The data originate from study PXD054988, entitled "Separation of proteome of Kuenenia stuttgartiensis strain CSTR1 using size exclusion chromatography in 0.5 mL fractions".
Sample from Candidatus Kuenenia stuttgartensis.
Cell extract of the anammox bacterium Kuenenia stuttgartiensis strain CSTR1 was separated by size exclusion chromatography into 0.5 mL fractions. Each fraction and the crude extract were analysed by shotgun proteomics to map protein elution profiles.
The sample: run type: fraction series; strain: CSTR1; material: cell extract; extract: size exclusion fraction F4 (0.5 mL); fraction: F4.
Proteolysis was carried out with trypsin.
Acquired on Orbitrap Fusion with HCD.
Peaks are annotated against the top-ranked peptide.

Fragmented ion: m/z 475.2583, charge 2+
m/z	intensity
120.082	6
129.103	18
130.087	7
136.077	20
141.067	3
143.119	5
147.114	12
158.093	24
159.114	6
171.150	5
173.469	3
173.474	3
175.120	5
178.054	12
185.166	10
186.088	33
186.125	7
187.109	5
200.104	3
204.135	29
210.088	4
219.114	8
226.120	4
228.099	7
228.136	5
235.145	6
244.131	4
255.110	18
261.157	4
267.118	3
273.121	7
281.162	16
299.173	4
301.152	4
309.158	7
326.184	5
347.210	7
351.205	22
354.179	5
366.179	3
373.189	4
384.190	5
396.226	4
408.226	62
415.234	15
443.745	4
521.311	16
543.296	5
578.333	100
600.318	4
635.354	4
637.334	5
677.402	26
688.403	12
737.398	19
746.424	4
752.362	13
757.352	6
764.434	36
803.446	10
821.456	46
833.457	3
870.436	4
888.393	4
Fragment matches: 147.114 [y1]; 204.135 [y2]; 351.205 [y3]; 408.226 [y4]; 521.311 [y5]; 261.157 [y5^2]; 578.333 [y6]; 677.402 [y7]; 764.434 [y8]; 821.456 [y9]; 186.088 [b2]; 273.121 [b3]; 129.103 [y1-H2O]; 130.087 [y1-NH3]; 186.125 [y2-H2O]; 187.109 [y2-NH3]; 746.424 [y8-H2O]; 803.446 [y9-H2O]; 255.110 [b3-H2O]; 354.179 [b4-H2O]; 158.093 [a2]; 226.120 [GSV-H2O internal]; 228.136 [GIG internal]; 244.131 [GSV internal]; 301.152 [GSVG internal]; 120.082 [immonium F]
Interpretation: [Carbamidomethyl]-AGSVGIGFGK (probable, 85%)
Chemical formula: C42H68N12O13 | Calculated monoisotopic mass: 948.5029 Da | Bonds covered: 9 of 9 | Source protein: Small ribosomal subunit protein uS5 (rpsE, Q1Q159) | Observed mass: 948.502 Da